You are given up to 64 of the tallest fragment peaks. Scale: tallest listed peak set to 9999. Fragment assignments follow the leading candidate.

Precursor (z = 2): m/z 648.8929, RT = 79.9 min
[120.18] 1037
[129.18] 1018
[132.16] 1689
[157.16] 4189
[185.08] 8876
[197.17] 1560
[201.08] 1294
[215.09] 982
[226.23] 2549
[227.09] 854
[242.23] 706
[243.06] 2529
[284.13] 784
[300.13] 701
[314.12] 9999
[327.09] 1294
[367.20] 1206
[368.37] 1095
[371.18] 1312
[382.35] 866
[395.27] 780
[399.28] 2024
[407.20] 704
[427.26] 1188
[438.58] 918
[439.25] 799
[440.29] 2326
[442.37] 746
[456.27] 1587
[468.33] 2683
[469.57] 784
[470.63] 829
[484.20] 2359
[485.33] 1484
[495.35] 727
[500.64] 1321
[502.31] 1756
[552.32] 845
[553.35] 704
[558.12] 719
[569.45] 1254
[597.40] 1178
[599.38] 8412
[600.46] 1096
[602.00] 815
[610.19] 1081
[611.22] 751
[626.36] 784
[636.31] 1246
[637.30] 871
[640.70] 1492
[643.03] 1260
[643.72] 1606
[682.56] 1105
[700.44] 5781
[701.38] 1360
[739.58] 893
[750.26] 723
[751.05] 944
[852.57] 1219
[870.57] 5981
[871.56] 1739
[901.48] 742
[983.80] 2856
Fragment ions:
m/z 132.16: y_1 +L
m/z 502.31: y_4 +KLE
m/z 599.38: y_5 +P
m/z 700.44: y_6 +T
m/z 407.20: y_7^2 +I
m/z 870.57: y_8 +G
m/z 983.80: y_9 +L
m/z 185.08: b_2 +LA
m/z 314.12: b_3 +E
m/z 427.26: b_4 +L
m/z 484.20: b_5 +G
m/z 597.40: b_6 +I
m/z 852.57: y_8-H2O
m/z 157.16: a_2
m/z 399.28: a_4
m/z 456.27: a_5
m/z 600.46: y_5+i
m/z 701.38: y_6+i
m/z 871.56: y_8+i
Possible peptides:
* LAELGITPKLEL, 99%
Modified residues: none
Molecular formula: C60H105N13O18
Monoisotopic mass: 1295.7701 Da
Mass error: +0.9 ppm
Bonds covered: 8 of 11
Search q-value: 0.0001
Source protein: Uncharacterized protein (KEC54_02110, A0A2N9AZ19)
Protein's organism: Methylorubrum extorquens

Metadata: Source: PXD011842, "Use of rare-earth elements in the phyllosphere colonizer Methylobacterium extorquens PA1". The sample derives from Methylorubrum extorquens PA1. Sample details: strain: PA1; material: bacterial cells; setting: in planta (Arabidopsis thaliana phyllosphere). Protein digestion was performed with trypsin. The measurements used Orbitrap Fusion as the mass spectrometer and HCD for fragmentation. Fragment masses are of low resolution, good to about 0.5 m/z.